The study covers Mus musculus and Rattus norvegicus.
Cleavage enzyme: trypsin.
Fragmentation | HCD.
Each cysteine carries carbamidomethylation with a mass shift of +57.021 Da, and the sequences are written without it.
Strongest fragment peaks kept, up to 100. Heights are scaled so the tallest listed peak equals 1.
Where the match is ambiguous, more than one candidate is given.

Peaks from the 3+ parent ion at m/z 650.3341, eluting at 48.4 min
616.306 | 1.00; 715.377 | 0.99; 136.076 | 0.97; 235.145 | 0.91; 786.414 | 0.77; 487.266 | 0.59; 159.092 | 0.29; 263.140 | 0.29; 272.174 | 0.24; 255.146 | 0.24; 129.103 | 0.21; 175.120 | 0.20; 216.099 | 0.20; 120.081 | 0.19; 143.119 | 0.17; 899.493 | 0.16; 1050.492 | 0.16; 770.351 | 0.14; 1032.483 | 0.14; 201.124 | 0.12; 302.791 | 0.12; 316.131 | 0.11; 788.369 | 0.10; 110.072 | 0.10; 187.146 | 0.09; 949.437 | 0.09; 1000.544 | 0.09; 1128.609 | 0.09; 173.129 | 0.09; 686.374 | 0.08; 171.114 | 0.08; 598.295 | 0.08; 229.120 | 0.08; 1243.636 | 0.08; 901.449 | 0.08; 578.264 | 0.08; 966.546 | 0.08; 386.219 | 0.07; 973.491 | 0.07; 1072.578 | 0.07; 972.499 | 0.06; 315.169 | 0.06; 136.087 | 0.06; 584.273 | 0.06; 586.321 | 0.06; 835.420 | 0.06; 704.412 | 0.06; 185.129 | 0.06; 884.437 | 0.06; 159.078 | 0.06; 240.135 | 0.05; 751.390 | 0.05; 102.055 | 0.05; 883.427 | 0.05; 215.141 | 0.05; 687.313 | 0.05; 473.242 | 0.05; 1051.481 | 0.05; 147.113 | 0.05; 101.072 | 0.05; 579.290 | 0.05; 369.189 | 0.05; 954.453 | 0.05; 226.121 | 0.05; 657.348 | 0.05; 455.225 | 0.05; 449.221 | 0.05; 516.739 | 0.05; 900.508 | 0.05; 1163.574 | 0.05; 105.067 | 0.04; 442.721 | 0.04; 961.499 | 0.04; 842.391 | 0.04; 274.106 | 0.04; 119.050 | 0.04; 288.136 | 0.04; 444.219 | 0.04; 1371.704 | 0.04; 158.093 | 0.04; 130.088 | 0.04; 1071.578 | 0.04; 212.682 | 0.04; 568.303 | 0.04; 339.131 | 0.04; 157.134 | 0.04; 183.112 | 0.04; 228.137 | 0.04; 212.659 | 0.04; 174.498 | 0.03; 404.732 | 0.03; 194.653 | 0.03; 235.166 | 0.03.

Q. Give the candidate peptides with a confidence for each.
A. YVWEKDGATLAVETNPR
Match confidence: 0.99
Runners-up: none close

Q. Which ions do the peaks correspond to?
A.
102.055  E immonium
136.076  Y immonium
143.119  int(AV-28)
157.134  int(LA-28)
158.093  y1-17
159.092  W immonium
171.114  int(AV)
175.120  y1
185.129  int(LA)
187.146  int(TL-28)
201.124  int(VE-28)
215.141  int(TL)
216.099  int(TN)
229.120  int(VE)
235.145  a2
255.146  y2-17
263.140  b2
272.174  y2
288.136  int(WE-28)
316.131  int(WE)
369.189  y3-17
386.219  y3
449.221  b3
487.266  y4
516.739  b9-18^2
578.264  b4
598.295  y5-18
616.306  y5
686.374  y13^2
715.377  y6
786.414  y7
835.420  y15-17^2
899.493  y8
949.437  b8
1000.544  y9
1032.483  b9-18
1050.492  b9
1071.578  y10
1128.609  y11
1163.574  b10
1243.636  y12
1371.704  y13

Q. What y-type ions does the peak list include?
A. y1, y2, y3, y4, y5, y6, y7, y8, y9, y10, y11, y12 and y13.